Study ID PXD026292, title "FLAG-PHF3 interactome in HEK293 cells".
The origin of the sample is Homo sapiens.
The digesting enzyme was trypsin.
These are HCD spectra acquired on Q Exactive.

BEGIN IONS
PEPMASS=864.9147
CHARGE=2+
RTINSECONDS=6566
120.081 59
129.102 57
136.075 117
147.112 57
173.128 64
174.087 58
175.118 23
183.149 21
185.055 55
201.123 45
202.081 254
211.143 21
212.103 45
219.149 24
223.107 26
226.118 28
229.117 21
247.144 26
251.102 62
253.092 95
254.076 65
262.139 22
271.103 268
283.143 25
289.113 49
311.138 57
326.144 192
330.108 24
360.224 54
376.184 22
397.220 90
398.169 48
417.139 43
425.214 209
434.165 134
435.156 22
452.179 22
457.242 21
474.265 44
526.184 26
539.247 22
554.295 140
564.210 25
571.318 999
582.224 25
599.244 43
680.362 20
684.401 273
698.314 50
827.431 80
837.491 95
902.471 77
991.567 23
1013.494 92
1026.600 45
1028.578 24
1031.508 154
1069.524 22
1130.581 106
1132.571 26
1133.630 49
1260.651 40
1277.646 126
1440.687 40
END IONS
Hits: {"NSSYFVEW(+31.99)IPNNVK": "fairly confident, 90%"}
Molecular formula: C79H113N19O25
Monoisotopic mass: 1727.8155 Da
Share of listed intensity explained: 80%
Neutral mass: 1727.815 Da
Residues the ladder does not order: N1-S2, N12-V13
Fragment assignments:
ion	m/z
y1	147.112
y3	360.224
y4	474.265
y5	571.318
y6	684.401
y7	902.471
y8	1031.508
y9	1130.581
y10	1277.646
b2	202.081
b3	289.113
b4	452.179
b5	599.244
b6	698.314
y1-H2O	129.102
y4-NH3	457.242
y5-NH3	554.295
y8-H2O	1013.494
b2-NH3	185.055
b3-H2O	271.103
b4-H2O	434.165
a2	174.087
internal IP-CO	183.149
internal VE-CO	201.123
internal IP	211.143
internal PN	212.103
internal FV-CO	219.149
internal SY-CO	223.107
internal VE	229.117
internal FV	247.144
internal SY	251.102
internal YF-CO	283.143
internal YF	311.138
internal PNN	326.144
internal FVE	376.184
internal SYF	398.169
internal PNNV	425.214
internal YFVE	539.247
imm F	120.081
imm Y	136.075